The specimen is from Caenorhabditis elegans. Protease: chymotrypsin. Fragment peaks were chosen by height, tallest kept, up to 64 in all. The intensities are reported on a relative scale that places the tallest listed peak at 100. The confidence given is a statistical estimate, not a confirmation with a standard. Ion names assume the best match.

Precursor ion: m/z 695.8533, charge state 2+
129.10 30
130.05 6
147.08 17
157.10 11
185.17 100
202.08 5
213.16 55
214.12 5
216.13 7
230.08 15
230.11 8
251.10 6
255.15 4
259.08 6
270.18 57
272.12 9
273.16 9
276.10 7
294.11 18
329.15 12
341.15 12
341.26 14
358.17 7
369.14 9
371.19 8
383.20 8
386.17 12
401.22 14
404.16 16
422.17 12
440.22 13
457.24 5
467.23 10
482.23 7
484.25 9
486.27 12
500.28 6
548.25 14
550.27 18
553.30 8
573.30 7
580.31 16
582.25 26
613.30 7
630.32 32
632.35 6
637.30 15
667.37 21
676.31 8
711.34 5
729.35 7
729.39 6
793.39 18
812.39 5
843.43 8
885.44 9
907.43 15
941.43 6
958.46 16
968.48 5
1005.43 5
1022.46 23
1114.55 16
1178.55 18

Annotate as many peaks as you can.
{"147.08": "y1", "294.11": "y2", "422.17": "y3", "550.27": "y4", "637.30": "y5", "793.39": "y7", "907.43": "y8", "1022.46": "y9", "1178.55": "y11", "213.16": "b2", "270.18": "b3", "130.05": "y1-NH3", "230.11": "y2-CH4SO", "276.10": "y2-H2O", "358.17": "y3-CH4SO", "404.16": "y3-H2O", "486.27": "y4-CH4SO", "573.30": "y5-CH4SO", "630.32": "y6-CH4SO", "676.31": "y6-H2O", "729.39": "y7-CH4SO", "843.43": "y8-CH4SO", "958.46": "y9-CH4SO", "1005.43": "y9-NH3", "1114.55": "y11-CH4SO", "580.31": "b6-H2O", "185.17": "a2", "129.10": "internal-VG-CO", "157.10": "internal-VG", "202.08": "internal-DN-CO", "214.12": "internal-NV", "216.13": "internal-SK", "230.08": "internal-DN", "255.15": "internal-GSK-H2O", "272.12": "internal-GVD", "273.16": "internal-GSK", "329.15": "internal-VDN", "371.19": "internal-VGVD", "386.17": "internal-GVDN", "401.22": "internal-GSKQ"}

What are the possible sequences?
LVGVDNVGSKQM[Oxidation]Q
Reliability: secure

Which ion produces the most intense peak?
The peak at m/z 185.17 is assigned to a2, which represents the first 2 residues (LV), charge 1+, minus CO.

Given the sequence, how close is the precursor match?
The calculated m/z comes out at 695.8534, for an error of -0.1 ppm.

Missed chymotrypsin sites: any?
missed=1; after L1.